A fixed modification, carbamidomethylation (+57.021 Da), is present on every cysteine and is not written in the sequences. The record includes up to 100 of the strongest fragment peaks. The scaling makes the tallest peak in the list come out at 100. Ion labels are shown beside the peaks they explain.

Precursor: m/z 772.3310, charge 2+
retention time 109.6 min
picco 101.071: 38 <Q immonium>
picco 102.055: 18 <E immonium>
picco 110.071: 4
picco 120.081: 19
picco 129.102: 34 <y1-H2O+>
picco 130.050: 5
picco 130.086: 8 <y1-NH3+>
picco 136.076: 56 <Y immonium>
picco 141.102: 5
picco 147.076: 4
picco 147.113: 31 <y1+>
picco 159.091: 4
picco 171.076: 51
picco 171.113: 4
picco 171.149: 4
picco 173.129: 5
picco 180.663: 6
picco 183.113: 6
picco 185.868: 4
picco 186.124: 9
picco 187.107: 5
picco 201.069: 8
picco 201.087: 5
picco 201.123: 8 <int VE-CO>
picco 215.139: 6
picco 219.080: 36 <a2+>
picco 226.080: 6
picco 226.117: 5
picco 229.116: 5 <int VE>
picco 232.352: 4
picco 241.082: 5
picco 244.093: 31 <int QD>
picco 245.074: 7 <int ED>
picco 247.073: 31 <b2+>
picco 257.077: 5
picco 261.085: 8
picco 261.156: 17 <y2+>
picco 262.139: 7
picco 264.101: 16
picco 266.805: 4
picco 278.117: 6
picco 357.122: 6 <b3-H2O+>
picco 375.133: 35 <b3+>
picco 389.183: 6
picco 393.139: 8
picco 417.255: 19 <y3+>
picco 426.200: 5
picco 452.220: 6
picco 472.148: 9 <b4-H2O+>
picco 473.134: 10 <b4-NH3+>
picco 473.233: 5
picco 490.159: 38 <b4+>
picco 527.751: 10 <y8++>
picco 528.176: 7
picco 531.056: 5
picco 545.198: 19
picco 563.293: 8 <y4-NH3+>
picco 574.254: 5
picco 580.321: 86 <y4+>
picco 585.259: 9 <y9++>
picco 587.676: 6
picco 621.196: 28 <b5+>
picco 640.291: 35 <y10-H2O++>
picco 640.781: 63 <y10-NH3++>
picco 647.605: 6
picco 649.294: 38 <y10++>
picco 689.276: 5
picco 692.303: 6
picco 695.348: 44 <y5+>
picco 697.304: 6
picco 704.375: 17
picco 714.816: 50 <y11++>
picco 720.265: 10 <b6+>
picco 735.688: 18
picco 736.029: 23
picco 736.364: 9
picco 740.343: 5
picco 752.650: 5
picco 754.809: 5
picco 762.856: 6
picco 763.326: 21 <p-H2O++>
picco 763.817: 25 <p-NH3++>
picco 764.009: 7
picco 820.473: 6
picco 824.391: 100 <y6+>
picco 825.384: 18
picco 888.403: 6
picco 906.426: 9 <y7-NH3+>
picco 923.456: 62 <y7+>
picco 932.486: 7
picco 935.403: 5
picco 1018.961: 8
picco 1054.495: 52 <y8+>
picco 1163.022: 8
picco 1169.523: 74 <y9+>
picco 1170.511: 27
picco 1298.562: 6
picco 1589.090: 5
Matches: {"N[Deamidated]MQDMVEDYRNK": 0.99}
Molecular formula: C62H98N18O24S2 | Monoisotopic mass: 1542.6443 Da | Mass error: +2.1 ppm | Matched intensity: 70% | Backbone bonds with an ion: 11 of 11 | Stretches of unproven order: none

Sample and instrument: The sample originates from Homo sapiens. Conditions of this sample: material: colorectal tissue, microdissected cells (FFPE); clinical group: cancer. The protease used was trypsin. Fragmentation mode: HCD.